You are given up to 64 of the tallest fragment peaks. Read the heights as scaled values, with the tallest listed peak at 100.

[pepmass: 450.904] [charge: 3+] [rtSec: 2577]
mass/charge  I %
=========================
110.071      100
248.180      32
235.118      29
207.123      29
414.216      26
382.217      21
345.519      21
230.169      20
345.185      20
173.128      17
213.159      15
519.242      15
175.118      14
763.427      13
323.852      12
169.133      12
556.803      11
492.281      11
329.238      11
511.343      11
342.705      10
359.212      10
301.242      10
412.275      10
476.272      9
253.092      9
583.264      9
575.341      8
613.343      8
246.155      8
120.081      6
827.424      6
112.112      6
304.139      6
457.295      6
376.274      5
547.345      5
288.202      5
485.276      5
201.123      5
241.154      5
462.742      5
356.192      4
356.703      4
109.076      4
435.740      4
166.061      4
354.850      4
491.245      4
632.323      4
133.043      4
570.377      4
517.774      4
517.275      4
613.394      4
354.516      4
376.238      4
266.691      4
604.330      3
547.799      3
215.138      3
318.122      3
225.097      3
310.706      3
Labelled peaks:
mz,ion
110.07,immonium H
414.22,b5²⁺
230.17,tag ion
763.43,b5-CH4SO
329.24,b1
511.34,b3-CH4SO
301.24,a1
412.28,b2-CH4SO
476.27,b2
575.34,b3
827.42,b5
547.35,a3
462.74,b6²⁺
356.70,b4²⁺
Interpretation: [TMT6plex]-VM[Oxidation]VHDPHSLA (confidence 98%)
Modifications: a TMT 6/10/11-plex tag on the N-terminus and oxidation on M2
Calculated monoisotopic mass: 1349.6965 Da
Matched intensity: 35%
Bond coverage: 6 of 9

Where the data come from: Sample source (organism): Mus musculus. Conditions of this sample: material: CD4+ T cell blasts; extract: streptavidin affinity purification; mixed: p110δ-AviTag vs control pull-down, unstimulated vs TCR-stimulated. Digestion protease: trypsin. Spectra were recorded on Q Exactive Plus using HCD fragmentation.